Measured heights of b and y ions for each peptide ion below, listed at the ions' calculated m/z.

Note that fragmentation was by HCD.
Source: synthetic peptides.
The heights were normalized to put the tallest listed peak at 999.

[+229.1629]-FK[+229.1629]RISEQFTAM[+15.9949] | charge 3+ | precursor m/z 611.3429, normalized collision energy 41
166.053 999 y1
237.090 330 y2
338.138 20 y3
367.752 20 b2²⁺
377.239 30 b1
445.802 70 b3²⁺
502.344 20 b4²⁺
545.860 20 b5²⁺
610.382 420 b6²⁺
674.411 589 b7²⁺
747.945 200 b8²⁺
798.469 120 b9²⁺
833.988 20 b10²⁺

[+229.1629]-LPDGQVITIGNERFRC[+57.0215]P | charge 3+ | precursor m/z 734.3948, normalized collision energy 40
116.071 100 y1
276.101 70 y2
343.254 959 b1
368.190 140 y5²⁺
432.202 70 y3
555.334 410 b3
579.271 150 y4
612.355 190 b4
681.851 60 y11²⁺
731.385 60 y12²⁺
735.372 110 y5
740.414 999 b5
795.414 60 y13²⁺
823.925 719 y14²⁺
839.482 430 b6
881.439 180 y15²⁺
929.965 629 y16²⁺
952.567 80 b7
1035.479 70 y8
1148.563 50 y9
1249.611 50 y10
1362.695 50 y11

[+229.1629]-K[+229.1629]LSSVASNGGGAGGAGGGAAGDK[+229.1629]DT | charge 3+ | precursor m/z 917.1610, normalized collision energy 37
294.218 70 b1²⁺
350.760 70 b2²⁺
394.276 140 b3²⁺
418.222 30 y6²⁺
437.792 480 b4²⁺
453.740 20 y7²⁺
487.326 639 b5²⁺
522.845 789 b6²⁺
539.272 20 y10²⁺
566.361 490 b7²⁺
574.791 30 y11²⁺
587.428 320 b1
592.350 959 y3
623.382 480 b8²⁺
631.812 30 y13²⁺
651.893 400 b9²⁺
680.403 519 b10²⁺
700.512 140 b2
707.377 210 y4
708.914 999 b11²⁺
744.433 509 b12²⁺
764.399 999 y5
772.943 400 b13²⁺
787.544 100 b3
801.454 470 b14²⁺
835.436 729 y6
836.973 180 b15²⁺
865.484 100 b16²⁺
874.576 260 b4
893.994 70 b17²⁺
906.473 240 y7
922.505 70 b18²⁺
958.023 30 b19²⁺
963.494 290 y8
973.645 310 b5
1020.516 300 y9
1044.682 300 b6
1077.537 699 y10
1079.566 40 b22²⁺
1131.714 160 b7
1148.574 170 y11
1205.596 200 y12
1245.757 150 b8
1262.617 350 y13
1302.778 60 b9
1333.655 60 y14
1359.800 60 b10
1390.676 40 y15
1416.821 70 b11
1447.698 30 y16
1487.858 40 b12
1504.719 50 y17

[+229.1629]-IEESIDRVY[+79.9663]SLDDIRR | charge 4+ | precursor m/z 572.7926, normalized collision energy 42
166.114 20 y2²⁺
175.119 260 y1
222.656 999 y3²⁺
280.169 190 y4²⁺
331.220 20 y2
337.683 20 y5²⁺
343.254 80 b1
437.741 20 y7²⁺
444.304 50 y3
458.229 20 y10³⁺
472.297 100 b2
536.795 80 b7²⁺
559.255 20 y8²⁺
586.330 20 b8²⁺
601.339 100 b3
608.790 20 y9²⁺
674.358 10 y5
688.371 90 b4
707.844 20 b9²⁺
751.360 20 b10²⁺
801.456 20 b5
807.903 10 b11²⁺
865.416 50 b12²⁺
916.482 40 b6
922.929 60 b13²⁺

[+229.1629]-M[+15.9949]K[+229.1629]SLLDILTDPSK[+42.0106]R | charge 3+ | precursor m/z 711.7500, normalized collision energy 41
175.119 120 y1
345.224 20 y2
411.251 10 b3²⁺
432.257 10 y3
467.793 20 b4²⁺
524.335 10 b5²⁺
529.309 999 y4
581.849 130 b6²⁺
638.391 20 b7²⁺
644.336 10 y5
745.384 30 y6
858.468 30 y7
971.552 40 y8
1086.579 20 y9

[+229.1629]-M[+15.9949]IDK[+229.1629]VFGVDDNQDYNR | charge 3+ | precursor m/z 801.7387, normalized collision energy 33
175.119 360 y1
289.162 60 y2
377.206 100 b1
452.225 999 y3
481.791 70 b4²⁺
490.290 30 b2
531.325 150 b5²⁺
567.252 60 y4
604.859 130 b6²⁺
633.370 90 b7²⁺
682.904 70 b8²⁺
695.311 40 y5
740.418 120 b9²⁺
797.931 140 b10²⁺
809.354 500 y6
854.953 20 b11²⁺
899.950 350 y13²⁺
918.982 20 b12²⁺
924.381 210 y7
957.463 40 y14²⁺
976.495 70 b13²⁺
1014.005 90 y15²⁺
1039.408 80 y8
1115.049 20 b15²⁺
1138.476 30 y9
1195.497 110 y10
1342.566 80 y11
1441.634 20 y12

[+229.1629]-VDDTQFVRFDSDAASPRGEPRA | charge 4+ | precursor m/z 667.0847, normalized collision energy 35
329.239 36 b1
343.209 999 y3
391.717 36 y7²⁺
444.266 107 b2
470.752 143 y9²⁺
506.270 642 y10²⁺
529.273 71 y5
559.292 357 b3
595.822 36 b8²⁺
607.300 143 y12²⁺
660.340 107 b4
664.813 71 y13²⁺
669.333 107 y18³⁺
703.015 214 y19³⁺
713.022 36 b17³⁺
726.870 143 b10²⁺
738.347 107 y14²⁺
741.358 71 y20³⁺
775.043 642 b19³⁺
779.700 36 y21³⁺
788.399 107 b5
827.899 500 b12²⁺
863.418 107 b13²⁺
898.936 71 b14²⁺
935.467 36 b6

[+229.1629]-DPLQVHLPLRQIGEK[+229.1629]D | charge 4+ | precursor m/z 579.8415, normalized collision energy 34
345.197 130 b1
442.250 80 b2
459.758 10 y6²⁺
460.264 300 b6²⁺
466.952 10 b10³⁺
491.303 30 y2
512.302 80 y11³⁺
516.806 80 b7²⁺
545.324 10 y12³⁺
547.333 10 b12³⁺
555.334 160 b3
594.351 20 y8²⁺
642.877 999 y9²⁺
658.056 50 y15³⁺
677.367 40 y4
683.393 220 b4
699.419 300 y10²⁺
699.925 230 b10²⁺
767.949 210 y11²⁺
782.461 200 b5
817.483 60 y12²⁺
881.512 10 y13²⁺

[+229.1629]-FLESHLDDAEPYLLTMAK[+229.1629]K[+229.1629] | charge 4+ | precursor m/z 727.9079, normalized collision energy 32
376.276 190 y1
402.789 40 y3²⁺
422.232 250 b5²⁺
478.774 90 b6²⁺
490.323 50 b2
508.319 100 y9³⁺
518.833 180 y5²⁺
536.287 220 b7²⁺
575.375 150 y6²⁺
593.801 330 b8²⁺
619.365 90 b3
629.319 280 b9²⁺
631.917 130 y7²⁺
693.841 509 b10²⁺
706.397 150 b4
713.449 130 y8²⁺
742.367 60 b11²⁺
761.975 999 y9²⁺
826.497 130 y10²⁺
843.456 60 b5
862.015 90 y11²⁺
919.529 130 y12²⁺
977.042 140 y13²⁺
1033.584 80 y14²⁺

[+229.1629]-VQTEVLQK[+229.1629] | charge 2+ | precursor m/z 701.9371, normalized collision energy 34
329.239 829 b1
376.276 849 y1
457.297 360 b2
504.334 490 y2
617.418 659 y3
687.387 549 b4
716.487 340 y4
786.456 589 b5
845.529 160 y5
899.540 180 b6
946.577 390 y6
1027.599 350 b7
1074.636 999 y7

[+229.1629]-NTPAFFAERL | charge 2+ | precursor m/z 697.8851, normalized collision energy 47
132.102 50 y1
288.203 350 y2
344.213 999 b1
445.261 619 b2
542.314 20 b3
613.351 689 b4
635.351 60 y5
760.419 380 b5
782.420 30 y6
853.457 30 y7
907.488 50 b6
950.509 100 y8
978.525 20 b7
1051.557 10 y9